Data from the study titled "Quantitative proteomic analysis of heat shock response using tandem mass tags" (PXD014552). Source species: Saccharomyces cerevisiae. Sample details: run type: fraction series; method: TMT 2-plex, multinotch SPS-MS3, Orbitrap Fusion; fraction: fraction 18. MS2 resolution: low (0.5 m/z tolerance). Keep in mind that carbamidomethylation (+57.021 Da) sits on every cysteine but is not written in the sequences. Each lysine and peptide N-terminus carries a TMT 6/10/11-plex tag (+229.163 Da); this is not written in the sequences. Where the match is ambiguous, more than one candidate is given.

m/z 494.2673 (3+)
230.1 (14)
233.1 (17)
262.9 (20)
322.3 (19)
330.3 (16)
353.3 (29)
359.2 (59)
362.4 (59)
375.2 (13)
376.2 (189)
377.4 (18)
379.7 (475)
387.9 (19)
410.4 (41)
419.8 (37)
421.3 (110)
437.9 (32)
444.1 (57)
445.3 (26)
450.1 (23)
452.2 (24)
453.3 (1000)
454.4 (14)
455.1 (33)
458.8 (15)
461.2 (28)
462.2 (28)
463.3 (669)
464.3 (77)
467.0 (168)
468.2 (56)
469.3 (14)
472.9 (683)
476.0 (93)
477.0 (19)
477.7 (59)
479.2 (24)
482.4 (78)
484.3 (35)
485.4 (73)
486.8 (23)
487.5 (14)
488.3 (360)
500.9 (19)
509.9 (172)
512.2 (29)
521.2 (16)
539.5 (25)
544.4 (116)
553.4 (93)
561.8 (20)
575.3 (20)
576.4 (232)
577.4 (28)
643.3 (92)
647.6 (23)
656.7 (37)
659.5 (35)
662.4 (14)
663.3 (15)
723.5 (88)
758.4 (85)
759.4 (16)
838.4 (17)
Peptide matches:
#1 EHFDM(ox)LSK	secure
Calculated monoisotopic mass: 1479.7797 Da; Precursor error: +0.2 ppm; Matched intensity: 64%; Bond coverage: 5 of 7; Organism: Saccharomyces cerevisiae; Observed mass: 1479.780 Da
Peak assignments: 376.2 = y1, 463.3 = y2, 576.4 = y3, 723.5 = y4, 362.4 = y4(2+), 838.4 = y5, 419.8 = y5(2+), 643.3 = b3, 758.4 = b4, 379.7 = b4(2+), 453.3 = b5(2+), 509.9 = b6(2+), 553.4 = b7(2+), 544.4 = b7-H2O(2+), 468.2 = a2, 488.3 = prec-H2O(3+), 377.4 = y1 13C, 464.3 = y2 13C, 577.4 = y3 13C, 759.4 = b4 13C